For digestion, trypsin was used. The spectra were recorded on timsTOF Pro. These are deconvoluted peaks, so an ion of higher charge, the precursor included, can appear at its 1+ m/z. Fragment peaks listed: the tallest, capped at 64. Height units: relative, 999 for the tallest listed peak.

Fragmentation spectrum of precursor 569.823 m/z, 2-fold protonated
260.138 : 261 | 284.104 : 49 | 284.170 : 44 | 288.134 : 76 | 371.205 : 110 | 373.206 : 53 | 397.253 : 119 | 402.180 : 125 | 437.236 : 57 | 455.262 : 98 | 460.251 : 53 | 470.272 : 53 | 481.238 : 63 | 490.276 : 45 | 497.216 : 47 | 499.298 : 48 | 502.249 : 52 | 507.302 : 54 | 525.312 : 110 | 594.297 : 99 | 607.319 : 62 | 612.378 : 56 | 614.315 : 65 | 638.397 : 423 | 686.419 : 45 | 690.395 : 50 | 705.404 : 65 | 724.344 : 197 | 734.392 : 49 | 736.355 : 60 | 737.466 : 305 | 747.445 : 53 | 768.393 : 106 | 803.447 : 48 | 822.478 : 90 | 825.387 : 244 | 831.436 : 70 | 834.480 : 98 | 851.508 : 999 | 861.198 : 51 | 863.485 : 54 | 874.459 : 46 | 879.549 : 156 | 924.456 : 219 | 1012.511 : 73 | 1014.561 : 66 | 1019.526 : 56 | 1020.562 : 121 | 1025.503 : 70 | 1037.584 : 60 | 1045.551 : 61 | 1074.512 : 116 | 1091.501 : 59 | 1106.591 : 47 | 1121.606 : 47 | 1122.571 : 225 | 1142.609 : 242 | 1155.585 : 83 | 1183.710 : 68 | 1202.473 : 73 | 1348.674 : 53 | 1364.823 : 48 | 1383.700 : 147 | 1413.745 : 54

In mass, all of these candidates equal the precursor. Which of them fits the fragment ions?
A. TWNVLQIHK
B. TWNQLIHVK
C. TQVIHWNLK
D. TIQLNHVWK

Select A (TWNVLQIHK).

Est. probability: 99%
Annotation: 851.508 -> y7, 638.397 -> y5, 737.466 -> y6, 260.138 -> a2, 402.180 -> b3, 1020.562 -> y8-NH3, 397.253 -> y3, 525.312 -> y4, 455.262 -> internal NVLQ, 834.480 -> y7-NH3, 288.134 -> b2, 1037.584 -> y8, 507.302 -> y4-H2O, 284.170 -> y2